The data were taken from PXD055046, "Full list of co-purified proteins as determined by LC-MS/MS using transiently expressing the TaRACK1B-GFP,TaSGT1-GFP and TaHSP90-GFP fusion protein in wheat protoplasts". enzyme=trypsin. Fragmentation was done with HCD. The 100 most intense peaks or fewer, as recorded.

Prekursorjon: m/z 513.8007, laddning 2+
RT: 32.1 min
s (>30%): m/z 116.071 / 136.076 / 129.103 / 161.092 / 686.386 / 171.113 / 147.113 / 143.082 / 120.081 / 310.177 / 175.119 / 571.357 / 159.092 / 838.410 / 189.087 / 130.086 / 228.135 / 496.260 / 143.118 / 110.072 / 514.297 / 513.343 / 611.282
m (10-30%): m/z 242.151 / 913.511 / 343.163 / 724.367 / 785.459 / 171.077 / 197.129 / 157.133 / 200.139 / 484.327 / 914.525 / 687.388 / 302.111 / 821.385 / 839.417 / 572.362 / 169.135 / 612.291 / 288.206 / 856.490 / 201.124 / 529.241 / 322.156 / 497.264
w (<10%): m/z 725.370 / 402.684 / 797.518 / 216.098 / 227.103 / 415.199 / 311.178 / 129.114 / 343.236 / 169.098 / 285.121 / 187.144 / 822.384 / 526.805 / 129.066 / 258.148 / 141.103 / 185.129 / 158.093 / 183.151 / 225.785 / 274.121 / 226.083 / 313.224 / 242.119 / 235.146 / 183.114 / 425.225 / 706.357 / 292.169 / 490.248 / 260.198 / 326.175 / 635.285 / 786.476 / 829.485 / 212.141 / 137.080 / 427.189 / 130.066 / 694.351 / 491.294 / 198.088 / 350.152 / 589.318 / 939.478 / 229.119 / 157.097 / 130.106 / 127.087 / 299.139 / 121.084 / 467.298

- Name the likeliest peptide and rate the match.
  LGAVDSPIVR
Match confidence: firm

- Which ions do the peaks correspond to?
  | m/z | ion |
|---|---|
| 129.114 | Imm-R |
| 143.118 | a2 |
| 158.093 | y1-NH3 |
| 171.113 | b2 |
| 175.119 | y1 |
| 228.135 | int. GAV |
| 242.151 | b3 |
| 343.163 | int. GAVD |
| 467.298 | y4-NH3 |
| 484.327 | y4 |
| 571.357 | y5 |
| 572.362 | y5 isotope |
| 686.386 | y6 |
| 687.388 | y6 isotope |
| 785.459 | y7 |
| 856.490 | y8 |
| 913.511 | y9 |
Probably mixed in: STNLDWYK/2 at m/z 513.75, with y1 147.113, b2 189.087, y2 310.177, y3 496.260, y4 611.282, y5 724.367, y6 838.410